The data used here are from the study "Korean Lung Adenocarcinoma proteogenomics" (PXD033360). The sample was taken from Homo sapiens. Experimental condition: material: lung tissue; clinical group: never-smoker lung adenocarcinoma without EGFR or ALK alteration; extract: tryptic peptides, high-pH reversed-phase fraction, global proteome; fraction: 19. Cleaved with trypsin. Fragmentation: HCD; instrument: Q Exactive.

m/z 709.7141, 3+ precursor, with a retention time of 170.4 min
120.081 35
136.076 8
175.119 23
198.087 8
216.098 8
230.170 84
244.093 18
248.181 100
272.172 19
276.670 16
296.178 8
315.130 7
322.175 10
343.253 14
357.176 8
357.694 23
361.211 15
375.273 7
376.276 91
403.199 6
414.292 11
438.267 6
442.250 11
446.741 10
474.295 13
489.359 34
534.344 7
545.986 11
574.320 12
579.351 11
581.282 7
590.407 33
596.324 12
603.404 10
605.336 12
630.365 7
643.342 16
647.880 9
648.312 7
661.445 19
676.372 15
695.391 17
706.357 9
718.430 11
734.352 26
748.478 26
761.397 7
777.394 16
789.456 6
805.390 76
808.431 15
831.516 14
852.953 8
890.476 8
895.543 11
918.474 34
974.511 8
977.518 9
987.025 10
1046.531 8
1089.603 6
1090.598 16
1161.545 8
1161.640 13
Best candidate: [TMT6plex]-LAC[Carbamidomethyl]C[Carbamidomethyl]ALQDAFSATLK[TMT6plex]
Confidence: high
Not ruled out: none
Chemical formula: C87[13C]8H157N21[15N]2O27S2
Monoisotopic mass: 2126.1270 Da
Precursor mass error: -3.1 ppm
Matched intensity: 52%
Bond coverage: 13 of 14
Stretches of unproven order: D8-A9
Marked peaks:
120.081 35 = imm F
136.076 8 = ?
175.119 23 = ?
198.087 8 = ?
216.098 8 = QD-CO internal
230.170 84 = whole tag
244.093 18 = QD internal
248.181 100 = ?
272.172 19 = ?
276.670 16 = ?
296.178 8 = ?
315.130 7 = QDA internal
322.175 10 = ?
343.253 14 = b1
357.176 8 = LQD internal
357.694 23 = ?
361.211 15 = ?
375.273 7 = ?
376.276 91 = y1
403.199 6 = ?
414.292 11 = b2
438.267 6 = ?
442.250 11 = ?
446.741 10 = ?
474.295 13 = ?
489.359 34 = y2
534.344 7 = ?
545.986 11 = ?
574.320 12 = b3
579.351 11 = ?
581.282 7 = ?
590.407 33 = y3
596.324 12 = ?
603.404 10 = ?
605.336 12 = y9²⁺
630.365 7 = ?
643.342 16 = ?
647.880 9 = ?
648.312 7 = ?
661.445 19 = y4
676.372 15 = ?
695.391 17 = ?
706.357 9 = a4
718.430 11 = ?
734.352 26 = b4
748.478 26 = y5
761.397 7 = ?
777.394 16 = a5
789.456 6 = ?
805.390 76 = b5
808.431 15 = ?
831.516 14 = ?
852.953 8 = ?
890.476 8 = a6
895.543 11 = y6
918.474 34 = b6
974.511 8 = ?
977.518 9 = ?
987.025 10 = ?
1046.531 8 = b7
1089.603 6 = ?
1090.598 16 = ?
1161.545 8 = ?
1161.640 13 = ?